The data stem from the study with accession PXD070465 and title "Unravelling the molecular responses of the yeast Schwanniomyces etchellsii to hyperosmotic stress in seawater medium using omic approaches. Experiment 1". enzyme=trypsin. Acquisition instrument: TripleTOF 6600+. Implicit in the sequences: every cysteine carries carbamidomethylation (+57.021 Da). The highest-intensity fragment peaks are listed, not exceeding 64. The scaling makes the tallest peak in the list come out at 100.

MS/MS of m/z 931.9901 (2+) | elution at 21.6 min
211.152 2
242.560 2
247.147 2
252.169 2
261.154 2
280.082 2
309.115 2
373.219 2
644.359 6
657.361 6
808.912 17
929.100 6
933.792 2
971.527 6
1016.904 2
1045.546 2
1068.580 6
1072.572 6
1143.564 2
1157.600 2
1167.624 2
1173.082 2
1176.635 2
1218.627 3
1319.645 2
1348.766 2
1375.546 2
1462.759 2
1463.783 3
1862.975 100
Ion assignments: b_2 (247.147), y_3 (373.219), y_6 (657.361), y_15²⁺ (808.912), y_9 (971.527), y_10 (1072.572), y_13 (1462.759), p (1862.975)
Proposed peptides: {"VFGPDKFTNVTNGITPR": "fairly confident"}
Modifications: none
Formula: C84H131N23O25
Measured neutral mass: 1861.966 Da